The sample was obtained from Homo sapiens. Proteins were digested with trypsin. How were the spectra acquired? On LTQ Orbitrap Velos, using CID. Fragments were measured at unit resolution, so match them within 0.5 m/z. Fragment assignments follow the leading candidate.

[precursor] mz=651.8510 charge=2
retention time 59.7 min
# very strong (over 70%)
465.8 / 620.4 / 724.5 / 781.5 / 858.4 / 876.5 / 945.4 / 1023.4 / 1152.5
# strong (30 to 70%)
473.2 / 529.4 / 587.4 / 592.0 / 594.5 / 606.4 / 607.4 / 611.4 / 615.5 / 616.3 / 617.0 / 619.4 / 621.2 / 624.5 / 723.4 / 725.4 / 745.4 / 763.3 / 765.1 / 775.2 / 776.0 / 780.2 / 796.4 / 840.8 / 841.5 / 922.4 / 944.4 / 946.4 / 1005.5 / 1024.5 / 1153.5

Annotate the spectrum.
945.4	y7
473.2	y7++
587.4	y9++ +LD
763.3	b6
1023.4	b8 +LF
1152.5	b9 +E
858.4	b7-H2O
1005.5	b8-H2O
946.4	y7 isotope
1024.5	b8 isotope
1153.5	b9 isotope

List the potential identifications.
ELDR[Label:13C(6)]NELFEK[Label:2H(4)]
Confidence in the match: 0.99

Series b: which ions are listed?
b6, b8 and b9.

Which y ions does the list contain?
y7 and y9.

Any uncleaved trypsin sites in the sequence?
None present.